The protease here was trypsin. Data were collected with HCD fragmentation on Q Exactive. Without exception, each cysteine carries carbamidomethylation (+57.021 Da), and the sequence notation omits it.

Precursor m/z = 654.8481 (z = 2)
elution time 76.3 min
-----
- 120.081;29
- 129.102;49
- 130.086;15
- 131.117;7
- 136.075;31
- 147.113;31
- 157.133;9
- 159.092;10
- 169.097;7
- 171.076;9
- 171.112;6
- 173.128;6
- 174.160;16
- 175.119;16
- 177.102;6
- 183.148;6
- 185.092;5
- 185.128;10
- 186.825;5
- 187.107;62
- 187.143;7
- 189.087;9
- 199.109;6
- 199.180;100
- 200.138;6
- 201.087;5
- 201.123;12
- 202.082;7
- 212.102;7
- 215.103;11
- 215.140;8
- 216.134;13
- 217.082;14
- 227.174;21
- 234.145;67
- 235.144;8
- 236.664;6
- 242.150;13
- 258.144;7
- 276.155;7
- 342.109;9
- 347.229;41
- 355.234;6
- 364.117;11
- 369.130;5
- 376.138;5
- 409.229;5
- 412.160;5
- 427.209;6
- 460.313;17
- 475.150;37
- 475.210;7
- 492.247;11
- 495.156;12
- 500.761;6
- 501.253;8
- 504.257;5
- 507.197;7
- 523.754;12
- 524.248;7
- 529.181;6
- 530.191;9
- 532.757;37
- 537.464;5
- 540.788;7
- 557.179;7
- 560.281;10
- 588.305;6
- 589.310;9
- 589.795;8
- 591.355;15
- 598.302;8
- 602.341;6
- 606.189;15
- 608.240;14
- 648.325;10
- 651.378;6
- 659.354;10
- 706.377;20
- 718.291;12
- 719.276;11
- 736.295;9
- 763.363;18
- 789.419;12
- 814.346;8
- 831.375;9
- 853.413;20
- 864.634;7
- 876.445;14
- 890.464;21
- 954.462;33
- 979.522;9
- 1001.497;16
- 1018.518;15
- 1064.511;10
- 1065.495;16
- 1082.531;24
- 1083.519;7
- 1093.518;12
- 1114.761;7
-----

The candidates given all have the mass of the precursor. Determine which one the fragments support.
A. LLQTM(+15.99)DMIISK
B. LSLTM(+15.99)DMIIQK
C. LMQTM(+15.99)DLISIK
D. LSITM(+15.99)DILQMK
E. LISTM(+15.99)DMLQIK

Answer: A
The matched b and y ions number 13 for A, 3 for B, 5 for C, 3 for D and 4 for E.

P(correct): 99%
What each peak is: 129.102 [y1-H2O] | 130.086 [y1-NH3] | 147.113 [y1] | 199.180 [a2] | 216.134 [y2-H2O] | 227.174 [b2] | 234.145 [y2] | 347.229 [y3] | 355.234 [b3] | 364.117 [int(TM(+15.99)D)] | 427.209 [y7^2] | 460.313 [y4] | 495.156 [int(TM(+15.99)DM)] | 507.197 [int(M(+15.99)DMI)] | 532.757 [y9-H2O^2] | 589.795 [y10-NH3^2] | 591.355 [y5] | 598.302 [y10^2] | 706.377 [y6] | 789.419 [y7-CH4SO] | 831.375 [b7-H2O] | 853.413 [y7] | 890.464 [y8-CH4SO] | 954.462 [y8] | 1018.518 [y9-CH4SO] | 1064.511 [y9-H2O] | 1065.495 [y9-NH3] | 1082.531 [y9]